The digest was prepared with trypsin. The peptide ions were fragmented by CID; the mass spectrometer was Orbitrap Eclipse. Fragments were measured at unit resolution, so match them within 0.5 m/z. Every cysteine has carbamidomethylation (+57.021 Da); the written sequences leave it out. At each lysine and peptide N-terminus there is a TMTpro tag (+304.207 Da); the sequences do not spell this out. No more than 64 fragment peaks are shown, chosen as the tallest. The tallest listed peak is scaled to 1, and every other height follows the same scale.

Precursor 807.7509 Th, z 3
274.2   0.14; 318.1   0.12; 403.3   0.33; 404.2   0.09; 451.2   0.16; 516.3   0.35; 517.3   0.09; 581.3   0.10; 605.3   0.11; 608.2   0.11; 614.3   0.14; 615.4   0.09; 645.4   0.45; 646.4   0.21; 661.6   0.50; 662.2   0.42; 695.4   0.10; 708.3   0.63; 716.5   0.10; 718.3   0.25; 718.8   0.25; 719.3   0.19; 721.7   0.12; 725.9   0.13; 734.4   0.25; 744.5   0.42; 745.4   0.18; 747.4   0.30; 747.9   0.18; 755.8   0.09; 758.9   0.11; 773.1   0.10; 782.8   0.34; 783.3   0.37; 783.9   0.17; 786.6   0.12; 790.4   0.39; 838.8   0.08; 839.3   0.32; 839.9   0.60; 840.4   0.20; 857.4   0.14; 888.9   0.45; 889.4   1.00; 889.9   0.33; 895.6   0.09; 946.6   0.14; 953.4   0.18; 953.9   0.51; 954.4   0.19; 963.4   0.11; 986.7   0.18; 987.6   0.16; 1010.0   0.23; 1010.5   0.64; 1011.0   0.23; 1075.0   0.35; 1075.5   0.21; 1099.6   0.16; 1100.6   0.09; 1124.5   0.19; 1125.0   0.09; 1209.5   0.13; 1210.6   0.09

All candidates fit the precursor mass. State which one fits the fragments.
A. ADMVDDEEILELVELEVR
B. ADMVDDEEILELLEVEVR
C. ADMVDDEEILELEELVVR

Chosen: A (ADMVDDEEILELVELEVR).

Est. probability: 99%
Peak labels: y2 at 274.2; y3 at 403.3; y3 13C at 404.2; y4 at 516.3; y4 13C at 517.3; y5 at 645.4; y5 13C at 646.4; b9(2+) at 661.6; b10(2+) at 718.3; y6 at 744.5; y6 13C at 745.4; b11(2+) at 783.3; b12(2+) at 839.9; y7 at 857.4; b13(2+) at 889.4; b14(2+) at 953.9; y8 at 986.7; b15(2+) at 1010.5; b16(2+) at 1075.0; y9 at 1099.6; y9 13C at 1100.6; b17(2+) at 1124.5; b8 at 1209.5; b8 13C at 1210.6